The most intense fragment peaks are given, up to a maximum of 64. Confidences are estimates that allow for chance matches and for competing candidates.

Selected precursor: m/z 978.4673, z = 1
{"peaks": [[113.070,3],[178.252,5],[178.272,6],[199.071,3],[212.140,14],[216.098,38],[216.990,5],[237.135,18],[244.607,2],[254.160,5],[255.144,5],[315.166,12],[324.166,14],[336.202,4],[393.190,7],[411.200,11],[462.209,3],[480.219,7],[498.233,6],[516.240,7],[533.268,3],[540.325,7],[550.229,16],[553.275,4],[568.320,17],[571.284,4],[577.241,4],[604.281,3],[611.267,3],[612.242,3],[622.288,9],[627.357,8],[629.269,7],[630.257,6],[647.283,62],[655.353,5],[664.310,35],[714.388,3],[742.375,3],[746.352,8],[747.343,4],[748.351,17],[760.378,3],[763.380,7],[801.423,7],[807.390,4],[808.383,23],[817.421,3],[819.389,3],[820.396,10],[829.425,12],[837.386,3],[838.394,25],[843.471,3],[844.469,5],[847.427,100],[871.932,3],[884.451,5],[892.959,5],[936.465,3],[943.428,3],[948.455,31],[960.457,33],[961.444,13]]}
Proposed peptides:
1. SQVPRSSSM [0.99]
Monoisotopic mass: 977.4600 Da | Intensity explained: 40% | Bonds covered: 6 of 8 | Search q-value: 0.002 | Organism: Homo sapiens | Observed mass: 977.460 Da | Residues the ladder does not order: S1-Q2, P4-R5
Labelled peaks:
216.098	b2
315.166	b3
540.325	a5
550.229	y5-NH3
568.320	b5
627.357	a6
647.283	y6-NH3
655.353	b6
664.310	y6
714.388	a7
742.375	b7
746.352	y7-NH3
763.380	y7
801.423	a8
829.425	b8
960.457	parent-H2O
961.444	parent-NH3

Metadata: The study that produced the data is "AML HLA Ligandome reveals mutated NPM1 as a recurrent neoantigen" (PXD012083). In terms of species, the sample is from Homo sapiens. Recorded for this sample: clinical group: acute myeloid leukemia; extract: HLA-bound peptides (immunoprecipitation). Protease digestion: not performed. MS/MS fragmentation: HCD.